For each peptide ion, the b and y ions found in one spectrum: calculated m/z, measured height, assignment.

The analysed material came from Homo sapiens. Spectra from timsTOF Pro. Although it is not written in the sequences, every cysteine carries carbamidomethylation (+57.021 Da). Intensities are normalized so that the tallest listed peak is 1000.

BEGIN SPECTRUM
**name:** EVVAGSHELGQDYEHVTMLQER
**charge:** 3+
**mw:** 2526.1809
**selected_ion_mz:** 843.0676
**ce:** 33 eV
Ion m/z & RelativeIntensity & Ion \\
328.187 & 305 & b3 \\
432.220 & 177 & y3 \\
507.263 & 939 & y8 2+ \\
543.277 & 305 & b6 \\
545.304 & 274 & y4 \\
611.789 & 549 & b12 2+ \\
653.316 & 122 & y10 2+ \\
676.345 & 232 & y5 \\
693.320 & 329 & b13 2+ \\
710.830 & 250 & y11 2+ \\
777.392 & 1000 & y6 \\
803.370 & 134 & y13 2+ \\
809.379 & 305 & b8 \\
826.371 & 841 & b15 2+ \\
859.912 & 610 & y14 2+ \\
875.905 & 640 & b16 2+ \\
876.461 & 287 & y7 \\
922.463 & 421 & b9 \\
924.433 & 293 & y15 2+ \\
926.429 & 281 & b17 2+ \\
979.484 & 287 & b10 \\
991.949 & 610 & b18 2+ \\
992.963 & 256 & y16 2+ \\
1013.520 & 567 & y8 \\
1036.479 & 378 & y17 2+ \\
1100.508 & 604 & y19 2+ \\
1107.543 & 293 & b11 \\
1150.042 & 195 & y20 2+ \\
1222.570 & 342 & b12 \\
END SPECTRUM

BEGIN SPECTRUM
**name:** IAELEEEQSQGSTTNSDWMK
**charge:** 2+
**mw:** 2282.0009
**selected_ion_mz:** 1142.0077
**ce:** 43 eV
Ion m/z & RelativeIntensity & Ion \\
278.153 & 970 & y2 \\
464.233 & 495 & y3 \\
556.298 & 586 & b5 \\
666.292 & 788 & y5 \\
685.340 & 959 & b6 \\
780.334 & 364 & y6 \\
814.383 & 1000 & b7 \\
881.382 & 192 & y7 \\
942.441 & 414 & b8 \\
982.430 & 697 & y8 \\
1029.474 & 707 & b9 \\
1069.462 & 293 & y9 \\
1126.483 & 202 & y10 \\
1214.554 & 364 & b11 \\
1254.542 & 980 & y11 \\
END SPECTRUM

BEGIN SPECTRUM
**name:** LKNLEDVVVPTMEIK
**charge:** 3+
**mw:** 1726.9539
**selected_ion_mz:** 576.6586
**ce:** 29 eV
Ion m/z & RelativeIntensity & Ion \\
260.197 & 812 & y2 \\
356.229 & 1000 & b3 \\
389.239 & 576 & y3 \\
554.324 & 302 & b10 2+ \\
598.356 & 358 & b5 \\
807.942 & 708 & y14 2+ \\
812.451 & 660 & b7 \\
END SPECTRUM